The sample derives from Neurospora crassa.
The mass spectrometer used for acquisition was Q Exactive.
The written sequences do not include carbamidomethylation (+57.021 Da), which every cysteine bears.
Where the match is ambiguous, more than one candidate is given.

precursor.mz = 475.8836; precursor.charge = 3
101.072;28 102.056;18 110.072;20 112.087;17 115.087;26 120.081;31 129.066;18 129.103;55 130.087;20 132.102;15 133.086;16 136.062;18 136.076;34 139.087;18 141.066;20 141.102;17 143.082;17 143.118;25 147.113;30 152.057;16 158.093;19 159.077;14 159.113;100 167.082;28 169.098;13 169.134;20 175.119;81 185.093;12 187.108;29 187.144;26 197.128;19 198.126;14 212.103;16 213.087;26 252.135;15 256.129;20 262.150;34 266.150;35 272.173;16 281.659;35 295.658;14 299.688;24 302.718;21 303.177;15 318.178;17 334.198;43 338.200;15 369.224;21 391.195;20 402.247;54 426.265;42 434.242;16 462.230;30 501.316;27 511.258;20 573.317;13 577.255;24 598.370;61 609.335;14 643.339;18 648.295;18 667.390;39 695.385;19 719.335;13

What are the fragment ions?
a2 = 101.07; imm. E = 102.06; imm. R-NH3 = 112.09; b2 = 129.07; y1-NH3 = 158.09; y1 = 175.12; y2 = 262.15; y3 = 391.20; y4 = 462.23; y5 = 577.26; b8-H3PO4 = 609.34; y6 = 648.30; y7 = 719.34

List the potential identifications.
GALGS[Phospho]VAAAADAESR
Match confidence: secure

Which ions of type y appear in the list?
y1, y2, y3, y4, y5, y6 and y7.